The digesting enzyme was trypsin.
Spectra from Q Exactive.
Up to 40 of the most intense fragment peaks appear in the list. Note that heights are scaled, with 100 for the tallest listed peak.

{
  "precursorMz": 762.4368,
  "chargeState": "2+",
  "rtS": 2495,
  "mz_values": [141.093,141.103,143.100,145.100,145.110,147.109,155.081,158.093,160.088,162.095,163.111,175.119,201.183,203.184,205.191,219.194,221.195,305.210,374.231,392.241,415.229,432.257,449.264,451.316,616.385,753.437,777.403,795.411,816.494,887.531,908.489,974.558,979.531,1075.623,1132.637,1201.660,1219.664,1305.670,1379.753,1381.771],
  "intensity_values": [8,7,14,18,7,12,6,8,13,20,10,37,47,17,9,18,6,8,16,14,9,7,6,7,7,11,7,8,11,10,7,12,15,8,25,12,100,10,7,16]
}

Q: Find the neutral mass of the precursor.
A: Applying (m/z − 1.00728) × 2 yields 1522.859 Da.

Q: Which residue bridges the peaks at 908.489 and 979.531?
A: Measured gap 71.042 versus residue mass 71.037: a match to alanine (A).

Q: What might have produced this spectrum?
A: [+304.2054]-SGTSASLAISGLR, 0.99

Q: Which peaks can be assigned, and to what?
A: 158.093: y1-NH3 | 175.119: y1 | 392.241: b1 | 415.229: y4-NH3 | 432.257: y4 | 449.264: b2 | 616.385: y6 | 753.437: precursor-H2O^2 | 777.403: b6-H2O | 795.411: b6 | 816.494: y8 | 887.531: y9 | 908.489: b7 | 974.558: y10 | 979.531: b8 | 1075.623: y11 | 1132.637: y12

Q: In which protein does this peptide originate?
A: Immunoglobulin lambda variable 1-47 (IGLV1-47, P01700), residues 87 to 99.

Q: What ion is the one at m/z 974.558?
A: The ion at m/z 974.558 is y10, corresponding to the last 10 residues (SASLAISGLR), charge 1+.

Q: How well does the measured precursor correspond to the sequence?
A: Compared with the calculated m/z (762.4384), the error amounts to -2.1 ppm.